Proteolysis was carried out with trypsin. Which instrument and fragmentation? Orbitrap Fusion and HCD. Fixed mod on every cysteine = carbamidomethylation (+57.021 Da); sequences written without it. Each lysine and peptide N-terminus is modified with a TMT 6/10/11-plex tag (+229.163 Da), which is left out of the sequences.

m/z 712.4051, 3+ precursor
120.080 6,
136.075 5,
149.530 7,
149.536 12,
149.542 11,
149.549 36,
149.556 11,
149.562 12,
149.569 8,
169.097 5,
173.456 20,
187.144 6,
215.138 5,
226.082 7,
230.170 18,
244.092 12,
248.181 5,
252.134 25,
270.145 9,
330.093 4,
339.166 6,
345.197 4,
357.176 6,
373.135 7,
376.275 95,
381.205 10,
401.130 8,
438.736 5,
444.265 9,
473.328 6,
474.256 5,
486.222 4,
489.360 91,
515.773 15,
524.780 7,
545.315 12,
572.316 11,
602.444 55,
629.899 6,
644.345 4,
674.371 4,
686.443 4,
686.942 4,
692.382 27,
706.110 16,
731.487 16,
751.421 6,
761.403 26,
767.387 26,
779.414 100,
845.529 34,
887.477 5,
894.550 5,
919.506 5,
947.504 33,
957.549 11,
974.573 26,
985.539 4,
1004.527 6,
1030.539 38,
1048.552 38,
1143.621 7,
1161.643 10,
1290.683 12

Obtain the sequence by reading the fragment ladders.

At charge 3+, a precursor m/z of 712.4051 gives a neutral mass of 2134.193 Da.

Start at 19.018 (water plus a proton) and follow the y series from the C-terminus:
y1 376.275: +357.257 = K(+229.16)
y2 489.360: +113.085 = L/I
y3 602.444: +113.084 = L/I
y4 731.487: +129.043 = E
y5 845.529: +114.042 = N
y6 974.573: +129.044 = E
End of the y ladder to MH+: 1160.63 = unidentified residues

b series from the N-terminal end, starting value H+ (1.007):
b1 345.197: +344.190 = D with the terminal +229.16
b2 444.265: +99.068 = V
b3 545.315: +101.050 = T
b4 692.382: +147.067 = F
b5 779.414: +87.032 = S
b7 947.504: +168.090 = a gap that could be A + P
b8 1048.552: +101.048 = T
b9 1161.643: +113.091 = L/I
b10 1290.683: +129.040 = E

Sequence with mass gaps: DVTFS(168.090 Da)TLENELLK. Mass does not tell L from I, so L stands for either.

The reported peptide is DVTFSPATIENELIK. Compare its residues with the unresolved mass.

- PA: calculated 168.090, observed 168.090
The whole peptide comes to 2134.193 Da, against 2134.193 measured.

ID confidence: 0.99
Peak labels:
- 120.080: imm(F)
- 169.097: internal PA
- 187.144: internal TI-CO
- 215.138: internal TI
- 226.082: internal EN-H2O
- 230.170: tag ion
- 244.092: internal EN
- 252.134: internal PAT-H2O
- 270.145: internal PAT
- 339.166: internal IEN-H2O
- 345.197: b1
- 357.176: internal IEN
- 373.135: internal ENE
- 376.275: y1
- 444.265: b2
- 486.222: internal IENE
- 489.360: y2
- 545.315: b3
- 602.444: y3
- 674.371: b4-H2O
- 692.382: b4
- 731.487: y4
- 751.421: a5
- 761.403: b5-H2O
- 779.414: b5
- 845.529: y5
- 919.506: a7
- 947.504: b7
- 957.549: y6-NH3
- 974.573: y6
- 1030.539: b8-H2O
- 1048.552: b8
- 1143.621: b9-H2O
- 1161.643: b9
- 1290.683: b10